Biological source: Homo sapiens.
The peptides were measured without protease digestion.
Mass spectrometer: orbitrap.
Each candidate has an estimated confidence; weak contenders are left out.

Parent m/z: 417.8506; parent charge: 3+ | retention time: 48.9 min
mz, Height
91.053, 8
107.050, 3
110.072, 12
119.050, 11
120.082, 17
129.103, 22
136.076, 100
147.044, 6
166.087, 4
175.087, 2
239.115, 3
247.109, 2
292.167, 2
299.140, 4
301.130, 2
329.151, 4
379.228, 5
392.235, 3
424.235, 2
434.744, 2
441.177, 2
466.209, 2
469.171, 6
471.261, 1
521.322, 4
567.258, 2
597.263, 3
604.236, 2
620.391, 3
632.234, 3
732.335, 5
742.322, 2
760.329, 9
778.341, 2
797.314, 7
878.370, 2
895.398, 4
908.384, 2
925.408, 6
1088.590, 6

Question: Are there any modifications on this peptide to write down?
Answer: No modifications to list.

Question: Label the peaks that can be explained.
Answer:
  166.087 y1
  329.151 y2
  466.209 y3
  567.258 y4
  797.314 y6
  925.408 y7
  908.384 y7-NH3
  299.140 a2
  239.115 int. TH
  292.167 int. YK
  301.130 int. HY
  469.171 int. DDTH
  110.072 Imm-H
  120.082 Imm-F
  136.076 Imm-Y

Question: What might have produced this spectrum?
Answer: YYKDDTHYF
Probability correct: 0.99